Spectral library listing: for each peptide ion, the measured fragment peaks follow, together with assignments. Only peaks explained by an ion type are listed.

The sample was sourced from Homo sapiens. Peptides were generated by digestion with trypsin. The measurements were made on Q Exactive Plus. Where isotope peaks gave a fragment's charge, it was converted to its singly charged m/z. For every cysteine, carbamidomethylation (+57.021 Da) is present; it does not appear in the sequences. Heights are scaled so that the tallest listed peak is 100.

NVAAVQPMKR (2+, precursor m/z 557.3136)
112.086 3 R-NH3 immonium
175.119 17 y1
186.124 46 a2
214.119 35 b2
285.155 6 b3
356.193 9 b4
415.240 3 y7++
531.307 14 y4
659.363 6 y5
758.431 18 y6
829.474 23 y7
900.506 100 y8
Probability: 99%

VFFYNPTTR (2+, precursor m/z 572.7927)
120.081 67 F immonium
175.120 10 y1
219.149 52 a2
247.142 34 b2
394.210 5 b3
449.726 4 y7++
474.265 39 y4
588.306 22 y5
751.371 60 y6
898.441 100 y7
1045.504 10 y8
Probability: 99%